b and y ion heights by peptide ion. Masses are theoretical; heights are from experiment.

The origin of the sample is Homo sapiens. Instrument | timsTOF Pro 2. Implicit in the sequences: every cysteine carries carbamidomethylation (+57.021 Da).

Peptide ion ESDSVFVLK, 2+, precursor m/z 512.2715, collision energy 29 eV
260.197/0.30 y2+
359.265/0.71 y3+
419.141/0.26 b4+
506.334/1.00 y4+
518.209/0.16 b5+
605.402/0.39 y5+
665.278/0.21 b6+
692.434/0.84 y6+
764.346/0.34 b7+
807.461/0.85 y7+
894.493/0.53 y8+

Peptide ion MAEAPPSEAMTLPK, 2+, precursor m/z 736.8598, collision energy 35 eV
203.085/0.09 b2+
244.166/0.20 y2+
332.127/0.68 b3+
357.250/0.14 y3+
403.165/0.50 b4+
458.297/0.09 y4+
500.217/0.26 b5+
589.338/0.09 y5+
597.270/0.04 b6+
660.375/0.17 y6+
684.302/0.02 b7+
789.417/0.13 y7+
813.345/0.08 b8+
876.450/0.21 y8+
973.502/0.41 y9+
1015.422/0.08 b10+
1070.555/1.00 y10+
1116.470/0.04 b11+
1141.592/0.09 y11+
1229.554/0.04 b12+
1270.635/0.08 y12+
1326.607/0.02 b13+
1341.672/0.02 y13+

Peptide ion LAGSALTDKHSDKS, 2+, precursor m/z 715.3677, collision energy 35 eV
329.182/0.12 b4+
400.219/0.56 b5+
436.204/0.55 y4+
513.303/0.41 b6+
573.263/0.62 y5+
701.358/0.49 y6+
729.378/0.43 b8+
816.385/0.16 y7+
917.432/0.64 y8+
994.532/0.13 b10+
1030.516/1.00 y9+
1101.553/0.14 y10+
1196.591/0.23 b12+
1245.607/0.27 y12+

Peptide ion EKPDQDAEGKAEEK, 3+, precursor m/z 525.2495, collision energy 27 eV
331.179/0.43 y6++
470.225/0.22 b4+
476.235/0.19 y4+
488.733/0.24 y9++
549.757/0.29 b10++
552.762/0.09 y10++
598.283/0.08 b5+
649.797/0.30 b12++
658.802/1.00 y12++
661.352/0.19 y6+
713.310/0.07 b6+
722.849/0.17 y13++
784.347/0.15 b7+
790.394/0.15 y7+
861.431/0.18 y8+
913.390/0.04 b8+
976.458/0.18 y9+